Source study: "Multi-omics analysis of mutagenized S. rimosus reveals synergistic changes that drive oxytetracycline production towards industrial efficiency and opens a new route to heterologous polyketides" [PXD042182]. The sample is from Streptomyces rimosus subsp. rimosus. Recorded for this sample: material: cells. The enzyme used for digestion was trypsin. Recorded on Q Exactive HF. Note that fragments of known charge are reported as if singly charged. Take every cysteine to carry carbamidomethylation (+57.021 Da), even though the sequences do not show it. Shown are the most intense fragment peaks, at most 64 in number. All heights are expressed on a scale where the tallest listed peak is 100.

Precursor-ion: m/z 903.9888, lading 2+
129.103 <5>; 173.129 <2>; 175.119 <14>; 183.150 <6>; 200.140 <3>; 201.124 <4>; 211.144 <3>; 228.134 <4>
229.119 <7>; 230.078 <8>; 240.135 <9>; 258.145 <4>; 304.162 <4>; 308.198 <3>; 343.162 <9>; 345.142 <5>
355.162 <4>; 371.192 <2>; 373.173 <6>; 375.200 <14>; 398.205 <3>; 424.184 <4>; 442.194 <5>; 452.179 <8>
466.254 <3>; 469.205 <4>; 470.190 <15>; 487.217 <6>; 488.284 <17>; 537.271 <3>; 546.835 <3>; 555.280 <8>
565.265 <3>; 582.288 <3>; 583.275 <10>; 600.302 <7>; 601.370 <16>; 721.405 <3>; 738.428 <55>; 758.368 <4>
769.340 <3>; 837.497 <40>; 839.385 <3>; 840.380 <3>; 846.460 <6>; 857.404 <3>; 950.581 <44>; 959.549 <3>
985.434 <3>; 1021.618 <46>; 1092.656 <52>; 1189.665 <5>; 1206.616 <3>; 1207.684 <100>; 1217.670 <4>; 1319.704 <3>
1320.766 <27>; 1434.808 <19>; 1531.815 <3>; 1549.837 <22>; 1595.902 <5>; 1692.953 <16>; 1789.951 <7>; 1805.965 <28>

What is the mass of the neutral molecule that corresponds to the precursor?
In daltons, 1805.963, from (m/z − 1.00728) × 2.

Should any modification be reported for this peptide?
None to report.

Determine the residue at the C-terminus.
Arginine (R).

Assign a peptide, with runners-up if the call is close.
GSIDNLDAALVHLLAER
Conf.: 0.99

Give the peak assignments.
175.119 is y1+; 304.162 is y2+; 375.200 is y3+; 488.284 is y4+; 601.370 is y5+; 738.428 is y6+; 837.497 is y7+; 950.581 is y8+; 1021.618 is y9+; 1092.656 is y10+; 546.835 is y10++; 1207.684 is y11+; 1320.766 is y12+; 1434.808 is y13+; 1549.837 is y14+; 258.145 is b3+; 373.173 is b4+; 487.217 is b5+; 600.302 is b6+; 857.404 is b9+; 1206.616 is b12+; 1319.704 is b13+; 721.405 is y6-NH3+; 1189.665 is y11-H2O+; 1531.815 is y14-H2O+; 240.135 is b3-H2O+; 355.162 is b4-H2O+; 469.205 is b5-H2O+; 470.190 is b5-NH3+; 582.288 is b6-H2O+; 583.275 is b6-NH3+; 769.340 is b8-NH3+; 839.385 is b9-H2O+; 840.380 is b9-NH3+; 173.129 is internal SI-CO; 200.140 is internal NL-CO; 201.124 is internal SI; 228.134 is internal NL; 229.119 is internal ID; 230.078 is internal DN; 343.162 is internal IDN; 371.192 is internal LDAA

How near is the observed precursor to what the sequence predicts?
The computed m/z is 903.9891; the error is therefore -0.3 ppm.